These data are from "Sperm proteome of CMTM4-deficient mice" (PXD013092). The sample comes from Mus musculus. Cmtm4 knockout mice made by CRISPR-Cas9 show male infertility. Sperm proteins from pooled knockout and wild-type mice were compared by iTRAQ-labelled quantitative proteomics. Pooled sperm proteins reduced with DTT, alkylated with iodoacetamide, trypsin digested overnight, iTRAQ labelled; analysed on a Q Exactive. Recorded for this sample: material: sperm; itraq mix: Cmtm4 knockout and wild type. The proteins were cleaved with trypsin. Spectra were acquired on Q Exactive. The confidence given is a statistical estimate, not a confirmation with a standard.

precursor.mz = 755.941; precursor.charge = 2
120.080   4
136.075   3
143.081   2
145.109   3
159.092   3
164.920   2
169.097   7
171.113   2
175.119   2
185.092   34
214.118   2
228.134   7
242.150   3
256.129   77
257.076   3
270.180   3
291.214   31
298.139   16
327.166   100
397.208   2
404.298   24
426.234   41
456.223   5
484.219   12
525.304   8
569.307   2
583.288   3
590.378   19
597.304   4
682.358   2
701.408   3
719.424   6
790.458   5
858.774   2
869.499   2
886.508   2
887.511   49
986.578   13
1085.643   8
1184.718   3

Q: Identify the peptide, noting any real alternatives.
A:
* [Acetyl]-AAAAVVVPAEWIK[iTRAQ4plex] (prob. 99%)

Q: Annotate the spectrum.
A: y1 +K[iTRAQ4plex] = 291.214; y2 +I = 404.298; y3 +W = 590.378; y4 +E = 719.424; y5 +A = 790.458; y6 +P = 887.511; y7 +V = 986.578; y8 +V = 1085.643; y9 +V = 1184.718; b2 +[Acetyl]-AA = 185.092; b3 +A = 256.129; b4 +A = 327.166; b5 +V = 426.234; b6 +V = 525.304; y4-H2O = 701.408; y6-H2O = 869.499; a3 = 228.134; internal AA = 143.081; internal PA = 169.097; internal AV = 171.113; internal AAA = 214.118; internal AAV = 242.150; internal AVV = 270.180; internal PAE = 298.139; internal VPAE = 397.208; internal PAEW = 484.219; internal PAEWI = 597.304; immonium W = 159.092; whole tag = 145.109

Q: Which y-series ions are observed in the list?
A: y1, y2, y3, y4, y5, y6, y7, y8 and y9.

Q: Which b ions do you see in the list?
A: b2, b3, b4, b5 and b6.

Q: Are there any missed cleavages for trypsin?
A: None present.